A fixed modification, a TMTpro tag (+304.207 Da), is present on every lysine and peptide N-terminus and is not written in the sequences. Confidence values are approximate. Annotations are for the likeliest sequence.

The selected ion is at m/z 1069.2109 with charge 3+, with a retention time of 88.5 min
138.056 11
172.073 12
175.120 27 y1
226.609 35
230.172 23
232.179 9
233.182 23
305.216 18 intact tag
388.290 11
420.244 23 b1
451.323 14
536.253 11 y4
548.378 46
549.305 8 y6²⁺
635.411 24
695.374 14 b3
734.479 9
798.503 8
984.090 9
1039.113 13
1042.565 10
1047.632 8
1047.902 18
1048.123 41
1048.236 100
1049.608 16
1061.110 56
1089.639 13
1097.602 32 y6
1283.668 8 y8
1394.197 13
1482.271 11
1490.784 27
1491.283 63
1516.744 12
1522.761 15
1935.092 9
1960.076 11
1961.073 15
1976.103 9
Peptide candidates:
1. DFQYNEEEMKADKEEMTR	0.90
Modified residues: only the fixed ones
Chemical formula: C119[13C]21H220N28[15N]6O46S2
Precursor error: +6.8 ppm
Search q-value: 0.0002

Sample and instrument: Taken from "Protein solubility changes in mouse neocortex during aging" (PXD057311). Biological source: Mus musculus. Recorded for this sample: run type: fraction series; material: neocortex; fraction: basic pH fraction 54. Digested with trypsin. Instrument: Orbitrap Exploris 480; fragmentation: HCD.